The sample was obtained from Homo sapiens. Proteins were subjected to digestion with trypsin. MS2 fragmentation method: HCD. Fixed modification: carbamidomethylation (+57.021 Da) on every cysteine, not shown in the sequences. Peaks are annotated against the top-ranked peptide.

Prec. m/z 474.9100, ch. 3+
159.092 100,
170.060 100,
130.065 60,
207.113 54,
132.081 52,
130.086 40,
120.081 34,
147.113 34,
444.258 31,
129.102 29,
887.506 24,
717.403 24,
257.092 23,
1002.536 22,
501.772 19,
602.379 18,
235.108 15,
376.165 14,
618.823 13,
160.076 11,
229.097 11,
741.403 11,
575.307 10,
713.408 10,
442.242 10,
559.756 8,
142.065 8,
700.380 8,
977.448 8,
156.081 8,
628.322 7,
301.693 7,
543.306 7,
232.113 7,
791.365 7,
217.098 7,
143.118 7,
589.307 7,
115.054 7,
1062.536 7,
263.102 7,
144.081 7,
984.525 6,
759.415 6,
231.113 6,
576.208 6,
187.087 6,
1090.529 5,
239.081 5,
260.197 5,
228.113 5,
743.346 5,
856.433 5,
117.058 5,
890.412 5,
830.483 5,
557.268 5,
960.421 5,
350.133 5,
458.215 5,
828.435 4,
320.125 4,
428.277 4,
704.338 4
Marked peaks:
  120.08 immonium F
  129.10 y1-H2O+
  130.09 y1-NH3+
  147.11 y1+
  159.09 immonium W
  207.11 int SF-CO
  217.10 int SF-H2O
  235.11 int SF
  260.20 y2+
  263.10 int FD
  301.69 y4++
  320.13 int FDG
  350.13 int SFD
  442.24 int GIDR
  444.26 y7++
  458.22 int DRW
  501.77 y8++
  575.31 y9++
  602.38 y4+
  618.82 y10++
  700.38 y5-NH3+
  717.40 y5+
  830.48 y6+
  887.51 y7+
  960.42 b8-NH3+
  977.45 b8+
  984.53 y8-H2O+
  1002.54 y8+
ID: WSFDGIDRWIK (99%)
Modified residues: none; Chemical formula: C68H95N17O17; Cleavages seen: 10 of 10; Order not shown by the fragments: none